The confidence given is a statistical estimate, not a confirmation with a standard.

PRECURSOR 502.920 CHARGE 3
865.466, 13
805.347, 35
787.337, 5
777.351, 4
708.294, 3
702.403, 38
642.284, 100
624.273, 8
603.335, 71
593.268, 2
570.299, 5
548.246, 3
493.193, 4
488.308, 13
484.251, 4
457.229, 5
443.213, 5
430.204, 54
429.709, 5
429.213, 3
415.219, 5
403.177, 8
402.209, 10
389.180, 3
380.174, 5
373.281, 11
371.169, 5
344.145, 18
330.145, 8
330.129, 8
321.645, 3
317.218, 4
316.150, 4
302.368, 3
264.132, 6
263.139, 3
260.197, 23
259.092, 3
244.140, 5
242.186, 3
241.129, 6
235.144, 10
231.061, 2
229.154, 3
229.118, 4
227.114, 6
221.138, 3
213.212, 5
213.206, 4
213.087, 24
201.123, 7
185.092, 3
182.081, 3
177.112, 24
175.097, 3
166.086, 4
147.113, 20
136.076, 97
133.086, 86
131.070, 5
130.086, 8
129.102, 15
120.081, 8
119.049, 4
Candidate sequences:
1. SRGEPDYVDDILK | 0.99
Precursor neutral mass: 1505.738 Da; Order not fixed by the main ion series: S1-R2, G3-E4
Peak assignments:
865.466, 13 <y7>
805.347, 35 <b7>
787.337, 5 <b7-H2O>
777.351, 4 <a7>
708.294, 3 <?>
702.403, 38 <y6>
642.284, 100 <b6>
624.273, 8 <?>
603.335, 71 <y5>
593.268, 2 <?>
570.299, 5 <?>
548.246, 3 <?>
493.193, 4 <int. DYVD>
488.308, 13 <y4>
484.251, 4 <?>
457.229, 5 <int. DDIL>
443.213, 5 <int. VDDI>
430.204, 54 <b4>
429.709, 5 <?>
429.213, 3 <?>
415.219, 5 <?>
403.177, 8 <b7^2>
402.209, 10 <a4>
389.180, 3 <?>
380.174, 5 <?>
373.281, 11 <y3>
371.169, 5 <?>
344.145, 18 <int. DDI>
330.145, 8 <?>
330.129, 8 <int. VDD>
321.645, 3 <b6^2>
317.218, 4 <?>
316.150, 4 <?>
302.368, 3 <?>
264.132, 6 <b5^2>
263.139, 3 <int. YV>
260.197, 23 <y2>
259.092, 3 <?>
244.140, 5 <b2>
242.186, 3 <y2-H2O>
241.129, 6 <?>
235.144, 10 <int. YV-CO>
231.061, 2 <int. DD>
229.154, 3 <?>
229.118, 4 <int. DI>
227.114, 6 <b2-NH3>
221.138, 3 <?>
213.212, 5 <?>
213.206, 4 <?>
213.087, 24 <int. PD>
201.123, 7 <int. DI-CO>
185.092, 3 <int. PD-CO>
182.081, 3 <?>
177.112, 24 <?>
175.097, 3 <?>
166.086, 4 <?>
147.113, 20 <y1>
136.076, 97 <imm(Y)>
133.086, 86 <?>
131.070, 5 <?>
130.086, 8 <y1-NH3>
129.102, 15 <y1-H2O>
120.081, 8 <?>
119.049, 4 <?>

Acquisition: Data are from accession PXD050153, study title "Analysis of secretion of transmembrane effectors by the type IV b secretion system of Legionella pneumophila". Origin (species): Legionella pneumophila. Proteolysis was carried out with trypsin. Instrument: Q Exactive; fragmentation: HCD.